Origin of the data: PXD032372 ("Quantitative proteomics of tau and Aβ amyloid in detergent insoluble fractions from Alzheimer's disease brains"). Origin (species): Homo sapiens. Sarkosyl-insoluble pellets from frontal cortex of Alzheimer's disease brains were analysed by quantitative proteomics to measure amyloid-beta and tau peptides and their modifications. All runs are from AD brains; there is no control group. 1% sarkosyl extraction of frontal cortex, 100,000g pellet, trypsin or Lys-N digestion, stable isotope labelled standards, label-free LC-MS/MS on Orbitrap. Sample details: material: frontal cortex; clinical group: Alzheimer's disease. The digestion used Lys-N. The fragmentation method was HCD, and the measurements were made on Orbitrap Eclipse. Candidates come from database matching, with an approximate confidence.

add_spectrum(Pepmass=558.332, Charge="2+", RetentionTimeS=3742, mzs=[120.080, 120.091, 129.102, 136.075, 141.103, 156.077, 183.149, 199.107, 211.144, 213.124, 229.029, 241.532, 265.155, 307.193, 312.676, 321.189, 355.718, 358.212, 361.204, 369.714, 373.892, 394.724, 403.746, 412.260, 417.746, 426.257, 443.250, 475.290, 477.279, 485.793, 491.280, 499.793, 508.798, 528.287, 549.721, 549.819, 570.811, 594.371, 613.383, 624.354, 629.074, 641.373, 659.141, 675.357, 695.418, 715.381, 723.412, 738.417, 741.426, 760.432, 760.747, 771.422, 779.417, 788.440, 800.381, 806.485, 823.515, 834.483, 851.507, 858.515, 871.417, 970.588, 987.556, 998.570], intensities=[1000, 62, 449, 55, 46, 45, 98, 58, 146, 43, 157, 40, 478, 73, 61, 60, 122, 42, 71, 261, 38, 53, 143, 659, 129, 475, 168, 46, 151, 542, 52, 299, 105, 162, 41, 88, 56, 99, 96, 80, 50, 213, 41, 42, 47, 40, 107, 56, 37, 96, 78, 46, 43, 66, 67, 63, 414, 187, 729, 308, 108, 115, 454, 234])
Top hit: KENRLPLFV (prob. 0.99)
PTMs: none
Chemical formula: C52H86N14O13
Explained intensity: 59%
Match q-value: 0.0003
From protein: Ankyrin-2 (ANK2, Q01484)
Residues: 1407-1415
Taxon: Homo sapiens
Identified fragments:
* 265.155 = y2
* 475.290 = y4
* 858.515 = y7
* 987.556 = y8
* 528.287 = b4
* 641.373 = b5
* 321.189 = b5(2+)
* 738.417 = b6
* 369.714 = b6(2+)
* 851.507 = b7
* 426.257 = b7(2+)
* 998.570 = b8
* 499.793 = b8(2+)
* 624.354 = b5-17
* 312.676 = b5-17(2+)
* 361.204 = b6-17(2+)
* 834.483 = b7-17
* 417.746 = b7-17(2+)
* 491.280 = b8-17(2+)
* 823.515 = a7
* 549.819 = precursor-17(2+)
* 183.149 = int(LP-28)
* 211.144 = int(LP)
* 358.212 = int(PLF)
* 120.080 = immonium F